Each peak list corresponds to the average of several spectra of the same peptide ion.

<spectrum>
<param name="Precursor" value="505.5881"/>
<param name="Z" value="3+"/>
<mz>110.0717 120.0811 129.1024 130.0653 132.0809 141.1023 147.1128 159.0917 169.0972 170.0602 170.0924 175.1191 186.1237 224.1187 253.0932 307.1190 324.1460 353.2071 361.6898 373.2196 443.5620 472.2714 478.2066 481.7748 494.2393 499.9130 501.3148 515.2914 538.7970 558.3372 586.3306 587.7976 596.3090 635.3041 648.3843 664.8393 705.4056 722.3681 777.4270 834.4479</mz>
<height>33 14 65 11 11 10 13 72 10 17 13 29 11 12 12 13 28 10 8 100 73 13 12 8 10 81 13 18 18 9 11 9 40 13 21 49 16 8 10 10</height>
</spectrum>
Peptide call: WHDNKEFK(cam)PTR
Estimated probability: 0.55
Not ruled out: WHDNK(cam)EFKPTR (0.25); WHDNKE(cam)FKPTR (0.15)
Too few site-determining ions to place the modification firmly.
Protein match: Dipeptide-binding protein (dppA, P23847); Species: Escherichia coli
Annotated peaks (top candidate):
  110.0717 H immonium
  120.0811 F immonium
  159.0917 W immonium
  175.1191 y1
  253.0932 internal HD
  324.1460 b2
  353.2071 y5^2
  373.2196 y3
  443.5620 y10^3
  481.7748 y7^2
  499.9130 precursor-NH3^3
  538.7970 y8^2
  558.3372 y4
  587.7976 y9-NH3^2
  596.3090 y9^2
  664.8393 y10^2
  705.4056 y5
  834.4479 y6

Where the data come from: The sample material stems from Escherichia coli. Precursor fragmentation: HCD.